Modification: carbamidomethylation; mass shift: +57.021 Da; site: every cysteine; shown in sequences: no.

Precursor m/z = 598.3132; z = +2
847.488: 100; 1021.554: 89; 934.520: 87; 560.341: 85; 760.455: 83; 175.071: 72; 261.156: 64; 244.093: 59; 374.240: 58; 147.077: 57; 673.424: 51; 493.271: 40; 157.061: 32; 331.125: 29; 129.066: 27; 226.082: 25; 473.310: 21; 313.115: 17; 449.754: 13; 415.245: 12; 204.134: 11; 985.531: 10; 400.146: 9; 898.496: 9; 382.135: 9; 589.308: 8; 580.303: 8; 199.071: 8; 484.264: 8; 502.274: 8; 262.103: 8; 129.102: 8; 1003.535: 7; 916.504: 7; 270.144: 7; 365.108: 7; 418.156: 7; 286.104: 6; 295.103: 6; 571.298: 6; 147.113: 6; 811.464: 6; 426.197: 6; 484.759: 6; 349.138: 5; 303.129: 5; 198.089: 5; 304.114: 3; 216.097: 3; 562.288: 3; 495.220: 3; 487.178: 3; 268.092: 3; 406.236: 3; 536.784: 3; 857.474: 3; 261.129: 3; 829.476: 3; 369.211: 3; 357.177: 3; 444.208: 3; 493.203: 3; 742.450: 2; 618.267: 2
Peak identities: y_1 +K (147.113), y_2 +G (204.134), y_3 +G (261.156), y_4 +L (374.240), y_5 +V (473.310), y_6 +S (560.341), y_7 +L (673.424), y_8 +S (760.455), y_9 +S (847.488), y_10 +S (934.520), y_11 +S (1021.554), b_2 +SS (175.071), b_3 +S (262.103), b_4 +S (349.138), y_1-H2O (129.102), y_8-H2O (742.450), y_9-H2O (829.476), y_9-H2O^2 (415.245), y_10-H2O (916.504), y_11-H2O (1003.535), y_11-H2O^2 (502.274), b_2-H2O (157.061), b_3-H2O (244.093), b_4-H2O (331.125), b_5-H2O (418.156), b_7-H2O (618.267), a_2 (147.077), precursor-H2O^2 (589.308)
Sequences that fit:
* SSSSSSLSVLGGK [99%]
Chemical formula: C48H86N14O21
Calculated mass: 1194.6092 Da
Matched intensity: 78%
Bond coverage: 11 of 12
Protein match: GAS2-like protein 1 (GAS2L1, Q99501)
Protein positions: 564-576
Species: Homo sapiens
Observed mass: 1194.612 Da
Order taken from the database: none

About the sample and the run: The sample analysed here came from Homo sapiens. The peptide ions were fragmented by HCD.